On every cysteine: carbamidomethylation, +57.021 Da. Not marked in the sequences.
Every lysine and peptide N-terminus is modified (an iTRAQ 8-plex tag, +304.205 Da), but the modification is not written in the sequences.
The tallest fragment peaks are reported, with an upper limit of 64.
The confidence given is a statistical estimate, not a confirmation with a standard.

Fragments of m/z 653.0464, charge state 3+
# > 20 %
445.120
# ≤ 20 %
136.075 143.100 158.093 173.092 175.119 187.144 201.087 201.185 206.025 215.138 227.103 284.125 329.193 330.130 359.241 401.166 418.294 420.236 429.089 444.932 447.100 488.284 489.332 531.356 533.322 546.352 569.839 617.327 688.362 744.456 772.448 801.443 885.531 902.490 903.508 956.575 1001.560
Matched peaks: 175.119 [y1], 359.241 [y3], 488.284 [y4], 617.327 [y5], 688.362 [y6], 801.443 [y7], 902.490 [y8], 1001.560 [y9], 418.294 [b1], 489.332 [b2], 546.352 [b3], 772.448 [b5], 885.531 [b6], 956.575 [b7], 158.093 [y1-NH3], 744.456 [a5], 284.125 [GPE internal], 330.130 [AEE internal], 401.166 [AEEA internal], 903.508 [y8 M+1]
Top candidate: LAGPELAVTLAEEALR
ID confidence: very high
Runners-up: none found
Monoisotopic mass: 1956.1198 Da
Error: -1.3 ppm
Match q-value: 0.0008

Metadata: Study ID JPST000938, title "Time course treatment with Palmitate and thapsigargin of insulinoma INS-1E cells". This sample is of Rattus rattus origin. Experimental condition: material: INS-1E insulinoma cells; strain: INS-1E. The proteins underwent trypsin digestion. These are HCD spectra acquired on LTQ Orbitrap Velos.